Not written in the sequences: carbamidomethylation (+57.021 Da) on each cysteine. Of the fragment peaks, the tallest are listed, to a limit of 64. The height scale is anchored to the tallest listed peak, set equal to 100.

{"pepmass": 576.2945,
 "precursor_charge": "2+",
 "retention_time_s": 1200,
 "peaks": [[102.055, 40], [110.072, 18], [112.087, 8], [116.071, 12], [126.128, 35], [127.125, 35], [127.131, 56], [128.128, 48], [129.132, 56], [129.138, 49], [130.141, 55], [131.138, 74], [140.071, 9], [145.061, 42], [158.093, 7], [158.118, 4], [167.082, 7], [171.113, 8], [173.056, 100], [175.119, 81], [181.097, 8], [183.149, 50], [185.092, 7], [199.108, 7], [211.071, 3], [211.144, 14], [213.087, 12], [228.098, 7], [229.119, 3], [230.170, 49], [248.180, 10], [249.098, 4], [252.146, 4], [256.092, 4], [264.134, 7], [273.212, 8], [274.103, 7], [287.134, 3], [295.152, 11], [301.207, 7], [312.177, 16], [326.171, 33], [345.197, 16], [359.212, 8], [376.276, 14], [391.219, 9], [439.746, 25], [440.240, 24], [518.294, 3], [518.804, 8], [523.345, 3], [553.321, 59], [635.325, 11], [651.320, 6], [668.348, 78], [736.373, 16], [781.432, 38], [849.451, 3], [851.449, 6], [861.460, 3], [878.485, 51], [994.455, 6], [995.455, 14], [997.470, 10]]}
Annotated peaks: 175.12 -> y1 | 312.18 -> y2 | 440.24 -> y3 | 553.32 -> y4 | 668.35 -> y5 | 781.43 -> y6 | 391.22 -> y6²⁺ | 878.49 -> y7 | 439.75 -> y7²⁺ | 173.06 -> b1 | 274.10 -> b2 | 158.09 -> y1-NH3 | 295.15 -> y2-NH3 | 651.32 -> y5-NH3 | 861.46 -> y7-NH3 | 256.09 -> b2-H2O | 145.06 -> a1 | 171.11 -> internal TP-CO | 181.10 -> internal TP-H2O | 183.15 -> internal PL-CO | 199.11 -> internal TP | 211.14 -> internal PL | 229.12 -> internal LD | 326.17 -> internal PLD | 102.06 -> imm. E | 110.07 -> imm. H | 112.09 -> imm. R-NH3
Interpretation: [Carbamyl]-ETPLDLQHR - 99%
Modifications: carbamylation on the N-terminus | Theoretical neutral mass: 1150.5731 Da | Error: +1.2 ppm | Intensity explained: 53% | Bond coverage: 8 of 8 | Precursor neutral mass: 1150.574 Da

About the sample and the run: The biological material was derived from Homo sapiens. Recorded for this sample: strain: U1810; material: lung cancer cell line cells; time: 32 h after transfection; method: TMT-10plex, HiRIEF, Q Exactive. Protein cleavage by trypsin. The method of fragmentation was HCD.